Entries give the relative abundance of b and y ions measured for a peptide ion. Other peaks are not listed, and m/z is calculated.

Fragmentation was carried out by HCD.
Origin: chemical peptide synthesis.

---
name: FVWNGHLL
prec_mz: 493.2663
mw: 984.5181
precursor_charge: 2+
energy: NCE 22
mz: [739.389, 247.144, 553.309, 370.198, 838.457, 439.266, 419.732, 433.223, 427.719, 245.186, 741.347, 132.102, 382.245]
ab: [100, 41, 10, 10, 7, 5, 3, 3, 2, 2, 1, 1, 1]
ann: ["y6", "b2", "y5", "y6++", "y7", "y4", "y7++", "b3", "b7++", "y2", "b6", "y1", "y3"]

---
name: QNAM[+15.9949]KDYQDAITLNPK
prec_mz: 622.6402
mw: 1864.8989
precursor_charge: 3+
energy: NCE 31
mz: [572.340, 244.166, 685.424, 871.488, 358.208, 756.461, 147.113, 471.293, 812.406, 243.109, 999.547, 703.370, 867.367, 776.887, 434.187, 461.181, 1277.637, 1162.610, 869.427, 314.146, 704.303, 591.248, 589.276]
ab: [100, 77, 57, 51, 34, 32, 22, 19, 10, 9, 8, 8, 6, 6, 6, 5, 5, 5, 4, 3, 3, 3, 2]
ann: ["y5", "y2", "y6", "y8", "y3", "y7", "y1", "y4", "y14++", "b2", "y9", "y12++", "b7", "y13++", "b7++", "b4", "y11", "y10", "y15++", "b3", "b6", "b10++", "b5"]

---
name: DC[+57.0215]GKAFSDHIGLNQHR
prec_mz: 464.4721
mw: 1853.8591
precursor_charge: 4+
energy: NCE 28
mz: [527.274, 312.178, 440.236, 697.850, 588.797, 362.696, 724.385, 419.238, 276.065, 509.706, 594.759, 545.281, 580.618, 175.119, 554.279, 662.331, 325.514, 708.322, 651.301, 465.569, 487.768, 881.346, 566.248, 277.643, 472.551, 220.622, 334.185, 392.867, 441.890, 363.856, 156.593]
ab: [100, 56, 50, 48, 45, 40, 37, 36, 36, 30, 29, 28, 28, 28, 25, 25, 22, 20, 19, 19, 18, 16, 13, 12, 9, 8, 8, 8, 7, 6, 5]
ann: ["y14+++", "y2", "y3", "y12++", "y10++", "y6++", "y6", "y7++", "b2", "b9++", "b11++", "y9++", "y15+++", "y1", "y4", "y11++", "y8+++", "b13++", "b12++", "y12+++", "y8++", "b8", "b10++", "y4++", "b13+++", "y3++", "y5++", "y10+++", "y11+++", "y9+++", "y2++"]